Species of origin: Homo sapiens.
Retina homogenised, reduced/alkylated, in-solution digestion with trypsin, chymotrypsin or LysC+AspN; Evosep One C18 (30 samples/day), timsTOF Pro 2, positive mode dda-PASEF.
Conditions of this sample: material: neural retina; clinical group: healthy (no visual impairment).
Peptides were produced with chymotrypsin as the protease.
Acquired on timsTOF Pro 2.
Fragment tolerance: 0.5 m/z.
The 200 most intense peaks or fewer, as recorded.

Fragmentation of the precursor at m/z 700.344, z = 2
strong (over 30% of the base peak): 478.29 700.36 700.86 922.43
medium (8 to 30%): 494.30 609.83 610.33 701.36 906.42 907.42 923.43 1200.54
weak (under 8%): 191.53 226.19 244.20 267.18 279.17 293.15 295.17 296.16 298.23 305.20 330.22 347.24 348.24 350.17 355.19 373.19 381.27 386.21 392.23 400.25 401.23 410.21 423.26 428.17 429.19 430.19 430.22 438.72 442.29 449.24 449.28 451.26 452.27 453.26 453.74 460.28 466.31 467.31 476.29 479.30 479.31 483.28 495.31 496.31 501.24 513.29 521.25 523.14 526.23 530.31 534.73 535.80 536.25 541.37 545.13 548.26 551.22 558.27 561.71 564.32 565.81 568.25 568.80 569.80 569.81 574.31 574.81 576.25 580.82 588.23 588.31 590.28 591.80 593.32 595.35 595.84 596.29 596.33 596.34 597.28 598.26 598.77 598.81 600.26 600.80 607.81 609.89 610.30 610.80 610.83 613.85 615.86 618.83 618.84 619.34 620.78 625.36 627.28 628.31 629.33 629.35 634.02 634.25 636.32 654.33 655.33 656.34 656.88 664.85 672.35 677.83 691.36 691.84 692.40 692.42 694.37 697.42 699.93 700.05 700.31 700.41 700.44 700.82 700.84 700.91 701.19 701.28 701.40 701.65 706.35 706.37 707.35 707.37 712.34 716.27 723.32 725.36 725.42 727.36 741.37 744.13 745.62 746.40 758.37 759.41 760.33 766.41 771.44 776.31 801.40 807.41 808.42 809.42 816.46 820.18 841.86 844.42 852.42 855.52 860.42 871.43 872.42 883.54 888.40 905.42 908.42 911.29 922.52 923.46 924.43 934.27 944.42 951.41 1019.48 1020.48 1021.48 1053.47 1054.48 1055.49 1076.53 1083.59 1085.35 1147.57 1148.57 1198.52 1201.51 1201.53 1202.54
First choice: AKFFPDTDPKAY
Confidence: 99%
Modifications: none
Calculated mass: 1398.6820 Da
Explained intensity: 31%
Bond coverage: 9 of 11
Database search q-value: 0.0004
Protein: Recoverin (RCVRN, P35243)
Observed mass: 1398.673 Da
Order not shown by the fragments: A1-K2, P5-D6
Assignments:
478.29: y4
922.43: b8
906.42: y8
494.30: b4
907.42: y8 iso1
609.83: b11++
1200.54: y10
479.30: y4 iso1
495.31: b4 iso1
1053.47: y9
600.80: y10++
706.37: b6
466.31: a4
347.24: b3
330.22: b3-NH3
1054.48: y9 iso1
1147.57: b10
381.27: y3
905.42: b8-NH3
593.32: y5
807.41: b7
1148.57: b10 iso1
1201.51: y10 iso1
1019.48: b9
888.40: y8-H2O
476.29: b4-H2O
694.37: y6
1020.48: b9 iso1